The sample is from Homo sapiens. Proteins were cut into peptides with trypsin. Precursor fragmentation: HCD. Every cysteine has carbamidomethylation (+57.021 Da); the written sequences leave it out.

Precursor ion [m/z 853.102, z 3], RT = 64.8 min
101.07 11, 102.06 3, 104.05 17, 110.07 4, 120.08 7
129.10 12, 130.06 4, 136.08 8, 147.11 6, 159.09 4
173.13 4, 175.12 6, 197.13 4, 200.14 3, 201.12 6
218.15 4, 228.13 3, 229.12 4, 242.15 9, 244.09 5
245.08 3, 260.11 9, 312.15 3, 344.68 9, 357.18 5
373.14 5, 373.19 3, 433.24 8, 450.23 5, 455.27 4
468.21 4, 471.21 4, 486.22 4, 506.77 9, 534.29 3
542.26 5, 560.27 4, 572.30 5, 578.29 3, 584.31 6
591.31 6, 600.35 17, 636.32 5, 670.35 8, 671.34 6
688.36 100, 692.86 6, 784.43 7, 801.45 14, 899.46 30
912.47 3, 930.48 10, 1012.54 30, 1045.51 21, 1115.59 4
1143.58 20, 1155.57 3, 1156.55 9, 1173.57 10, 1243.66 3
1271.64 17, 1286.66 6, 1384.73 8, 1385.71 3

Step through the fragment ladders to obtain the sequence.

The precursor ion (m/z 853.102, charge 3+) has a neutral mass of 2556.284 Da.

For the y series, read from the C-terminus and start from water plus a proton (19.018):
y1 147.11: +128.09 = K
y2 218.15: +71.04 = A
y4 433.24: +215.09 = a gap that fits N + T, or Q + S (order open)
y5 534.29: +101.05 = T
y6 591.31: +57.02 = G
y7 688.36: +97.05 = P
y8 801.45: +113.09 = L/I
y9 930.48: +129.03 = E
y10 1045.51: +115.03 = D
y11 1173.57: +128.06 = Q
y12 1286.66: +113.09 = L/I
The last y ion falls 1270.63 short of MH+, which corresponds to a gap of unknown composition

b series read N-terminus first; origin at a proton (1.007):
b? 455.27: +454.26 = a gap of unknown composition
b? 584.31: +129.04 = E
b? 671.34: +87.03 = S
b? 784.43: +113.09 = L/I
b? 899.46: +115.03 = D
b? 1012.54: +113.08 = L/I
b? 1143.58: +131.04 = M
b? 1271.64: +128.06 = Q
b? 1384.73: +113.09 = L/I

The steps fix [gap 454.26]ESLDLMQLQDELPGT[gap 215.09]AK, where a mass stands for residues that they leave open. Read L as L or I.

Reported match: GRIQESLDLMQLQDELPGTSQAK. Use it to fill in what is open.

454.26 Da is GRIQ, whose residues add up to 454.265.
215.09 Da is SQ, whose residues add up to 215.091.
The peptide's calculated mass is 2556.285 Da.

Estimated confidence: 0.99
Ion assignments: 101.07: Imm-Q, 102.06: Imm-E, 104.05: Imm-M, 129.10: y1-H2O, 147.11: y1, 200.14: y2-H2O, 201.12: y2-NH3, 218.15: y2, 229.12: int(LD), 242.15: int(IQ), 244.09: int(QD), 245.08: int(DE), 260.11: int(MQ), 344.68: y7 2+, 357.18: int(LQD), 373.14: int(QDE), 373.19: int(LMQ), 433.24: y4, 450.23: b8 2+, 455.27: b4, 486.22: int(LQDE), 506.77: b9 2+, 534.29: y5, 542.26: int(PGTSQA), 572.30: b10 2+, 578.29: y11-H2O 2+, 584.31: b5, 591.31: y6, 636.32: b11 2+, 670.35: y7-H2O, 671.34: b6, 688.36: y7, 692.86: b12 2+, 784.43: b7, 801.45: y8, 899.46: b8, 912.47: y9-H2O, 930.48: y9, 1012.54: b9, 1045.51: y10, 1115.59: a10, 1143.58: b10, 1155.57: y11-H2O, 1156.55: y11-NH3, 1173.57: y11, 1271.64: b11, 1286.66: y12, 1384.73: b12